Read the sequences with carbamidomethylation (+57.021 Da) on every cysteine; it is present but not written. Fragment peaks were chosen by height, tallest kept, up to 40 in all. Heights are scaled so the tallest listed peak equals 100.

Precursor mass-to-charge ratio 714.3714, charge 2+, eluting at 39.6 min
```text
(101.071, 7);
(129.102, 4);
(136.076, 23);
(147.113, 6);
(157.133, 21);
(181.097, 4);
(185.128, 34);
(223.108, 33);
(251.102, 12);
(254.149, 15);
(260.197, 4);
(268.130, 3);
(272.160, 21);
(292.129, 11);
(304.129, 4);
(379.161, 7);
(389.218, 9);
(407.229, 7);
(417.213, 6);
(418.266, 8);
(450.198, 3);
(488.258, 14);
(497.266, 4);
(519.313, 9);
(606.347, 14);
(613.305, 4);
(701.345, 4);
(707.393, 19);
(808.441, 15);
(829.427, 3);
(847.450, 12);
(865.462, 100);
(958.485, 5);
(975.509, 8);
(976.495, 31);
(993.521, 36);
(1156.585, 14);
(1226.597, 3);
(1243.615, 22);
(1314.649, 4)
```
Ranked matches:
1) LASYQGTTSTGTIK - 99%
Monoisotopic mass: 1426.7304 Da
Matched intensity: 93%
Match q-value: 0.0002
Protein: Hypoxanthine phosphoribosyltransferase (hpt, D8E030)
Position in protein: 71-84
Taxon: Segatella baroniae
Measured neutral mass: 1426.728 Da
Residues the ladder does not order: G11-T12
What each peak is: 147.113 (y(1)), 260.197 (y(2)), 418.266 (y(4)), 519.313 (y(5)), 606.347 (y(6)), 707.393 (y(7)), 808.441 (y(8)), 865.462 (y(9)), 993.521 (y(10)), 497.266 (y(10)^2), 1156.585 (y(11)), 1243.615 (y(12)), 1314.649 (y(13)), 185.128 (b(2)), 272.160 (b(3)), 129.102 (y(1)-H2O), 847.450 (y(9)-H2O), 975.509 (y(10)-H2O), 976.495 (y(10)-NH3), 488.258 (y(10)-H2O^2), 1226.597 (y(12)-NH3), 613.305 (y(12)-H2O^2), 254.149 (b(3)-H2O), 417.213 (b(4)-H2O), 157.133 (a(2)), 223.108 (internal SY-CO), 251.102 (internal SY), 292.129 (internal YQ), 379.161 (internal SYQ), 450.198 (internal ASYQ), 101.071 (Q immonium), 136.076 (Y immonium)

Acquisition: Derived from Segatella baroniae B14. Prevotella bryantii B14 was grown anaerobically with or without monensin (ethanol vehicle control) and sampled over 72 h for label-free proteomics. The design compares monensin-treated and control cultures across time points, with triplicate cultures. Sample conditions: strain: B14; material: cells; medium: M2-B. The peptides result from digestion with trypsin. Recorded with HCD fragmentation (instrument: Q Exactive HF).